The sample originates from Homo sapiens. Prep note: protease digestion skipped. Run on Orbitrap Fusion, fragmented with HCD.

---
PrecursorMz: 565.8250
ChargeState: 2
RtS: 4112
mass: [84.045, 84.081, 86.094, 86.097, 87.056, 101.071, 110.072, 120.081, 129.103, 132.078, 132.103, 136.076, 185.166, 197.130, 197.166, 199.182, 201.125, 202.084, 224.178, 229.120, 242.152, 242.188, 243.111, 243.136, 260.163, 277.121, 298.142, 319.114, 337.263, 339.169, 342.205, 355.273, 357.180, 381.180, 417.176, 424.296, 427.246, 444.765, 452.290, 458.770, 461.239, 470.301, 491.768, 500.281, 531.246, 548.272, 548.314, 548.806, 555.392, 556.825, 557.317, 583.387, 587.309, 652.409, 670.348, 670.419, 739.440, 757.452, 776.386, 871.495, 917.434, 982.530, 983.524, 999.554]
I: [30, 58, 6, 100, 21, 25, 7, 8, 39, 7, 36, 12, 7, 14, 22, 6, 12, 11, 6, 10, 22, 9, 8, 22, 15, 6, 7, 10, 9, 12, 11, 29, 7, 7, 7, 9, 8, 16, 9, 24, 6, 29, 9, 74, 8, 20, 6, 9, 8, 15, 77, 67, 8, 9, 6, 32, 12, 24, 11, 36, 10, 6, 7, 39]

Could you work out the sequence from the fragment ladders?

The uncharged mass of the precursor at m/z 565.8250 (2+) is 1129.635 Da.

y ladder, read from the C-terminal end, beginning with water plus a proton (19.018):
y1 132.103: +113.085 = L/I
y2 260.163: +128.060 = Q
y4 461.239: +201.076 = a gap consistent with N + S
y5 548.272: +87.033 = S
y7 776.386: +228.114 = a gap consistent with D + L/I, or E + V
Intact peptide (MH+) less the final y ion: 354.26 = an unresolved gap

b-ion series, N-terminus onward, starting at 1.007 (a proton):
b2 242.188: +241.181 = a gap consistent with K + L/I
b3 355.273: +113.085 = L/I
b4 470.301: +115.028 = D
b5 583.387: +113.086 = L/I
b6 670.419: +87.032 = S
b7 757.452: +87.033 = S
b8 871.495: +114.043 = N
b9 999.554: +128.059 = Q
(MH+ - H2O) less the final b ion: 113.08 = L/I

The steps fix (241.181 Da)LDLSSNQL, where a mass stands for residues that they leave open. Leu and Ile weigh the same, so both are written L.

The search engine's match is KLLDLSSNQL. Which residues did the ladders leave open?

241.181 = KL (calculated 241.179)
The whole peptide comes to 1129.634 Da, against 1129.635 measured.

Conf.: 99%
Identified fragments: 132.10 (y1) | 260.16 (y2) | 461.24 (y4) | 548.27 (y5) | 776.39 (y7) | 242.19 (b2) | 355.27 (b3) | 470.30 (b4) | 583.39 (b5) | 670.42 (b6) | 757.45 (b7) | 871.50 (b8) | 999.55 (b9) | 500.28 (b9^2) | 242.15 (y2-18) | 243.14 (y2-17) | 357.18 (y3-17) | 531.25 (y5-17) | 224.18 (b2-18) | 337.26 (b3-18) | 452.29 (b4-18) | 652.41 (b6-18) | 739.44 (b7-18) | 427.25 (b8-18^2) | 982.53 (b9-17) | 491.77 (b9-17^2) | 555.39 (a5) | 556.83 (precursor-18^2) | 557.32 (precursor-17^2) | 201.13 (internal LS) | 202.08 (internal SN) | 229.12 (internal LD) | 243.11 (internal NQ) | 342.21 (internal LLD) | 417.18 (internal SSNQ) | 84.05 (immonium Q-17) | 84.08 (immonium K-17) | 86.10 (immonium L/I) | 87.06 (immonium N) | 101.07 (immonium Q)